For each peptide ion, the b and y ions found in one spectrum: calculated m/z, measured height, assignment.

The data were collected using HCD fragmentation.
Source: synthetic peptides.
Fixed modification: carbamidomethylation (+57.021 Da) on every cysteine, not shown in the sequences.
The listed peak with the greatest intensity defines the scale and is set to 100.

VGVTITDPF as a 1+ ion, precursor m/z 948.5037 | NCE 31
256.166 / 16 = b3+
263.139 / 100 = y2+
357.213 / 46 = b4+
378.166 / 19 = y3+
686.372 / 33 = b7+

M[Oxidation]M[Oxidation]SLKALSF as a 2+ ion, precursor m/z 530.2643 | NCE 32
166.086 / 94 = y1+
253.118 / 100 = y2+
295.078 / 29 = b2+
312.148 / 1 = b5++
347.667 / 5 = b6++
366.202 / 4 = y3+
382.110 / 10 = b3+
404.209 / 4 = b7++
437.239 / 1 = y4+
447.725 / 7 = b8++
456.747 / 4 = y8++
495.194 / 12 = b4+
565.334 / 16 = y5+
623.289 / 7 = b5+
678.419 / 13 = y6+
694.326 / 27 = b6+
765.451 / 30 = y7+
807.410 / 25 = b7+
894.442 / 11 = b8+
912.486 / 8 = y8+

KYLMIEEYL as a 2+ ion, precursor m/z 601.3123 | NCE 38
132.102 / 100 = y1+
292.166 / 11 = b2+
295.165 / 67 = y2+
405.250 / 24 = b3+
536.290 / 41 = b4+
649.374 / 39 = b5+
778.417 / 30 = b6+
907.459 / 35 = b7+
1070.523 / 4 = b8+

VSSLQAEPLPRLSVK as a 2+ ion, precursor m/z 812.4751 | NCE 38
147.113 / 6 = y1+
187.108 / 7 = b2+
246.181 / 2 = y2+
274.140 / 6 = b3+
333.213 / 2 = y3+
387.224 / 3 = b4+
446.297 / 3 = y4+
455.298 / 1 = y8++
515.282 / 2 = b5+
586.320 / 1 = b6+
602.398 / 1 = y5+
619.367 / 1 = y11++
699.451 / 18 = y6+
812.415 / 7 = b8+
909.588 / 100 = y8+
1038.631 / 18 = y9+
1109.668 / 37 = y10+
1178.653 / 1 = b11+
1237.726 / 15 = y11+
1291.737 / 1 = b12+
1350.810 / 3 = y12+
1437.842 / 2 = y13+
1524.874 / 1 = y14+

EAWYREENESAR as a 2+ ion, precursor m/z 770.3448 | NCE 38
175.119 / 100 = y1+
201.087 / 12 = b2+
246.156 / 15 = y2+
333.188 / 57 = y3+
387.166 / 23 = b3+
462.231 / 9 = y4+
495.734 / 9 = y8++
576.274 / 43 = y5+
577.265 / 19 = y9++
670.305 / 8 = y10++
705.316 / 34 = y6+
705.823 / 44 = y11++
706.331 / 50 = b5+
834.359 / 65 = y7+
835.373 / 23 = b6+
964.416 / 19 = b7+
1078.459 / 22 = b8+
1207.501 / 20 = b9+
1294.533 / 11 = b10+
1365.571 / 2 = b11+

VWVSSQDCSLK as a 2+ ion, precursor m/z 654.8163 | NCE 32
147.113 / 9 = y1+
286.155 / 100 = b2+
347.229 / 5 = y3+
385.223 / 8 = b3+
507.260 / 9 = y4+
605.282 / 4 = y10++
622.286 / 7 = y5+
837.377 / 18 = y7+
924.409 / 71 = y8+
1023.478 / 74 = y9+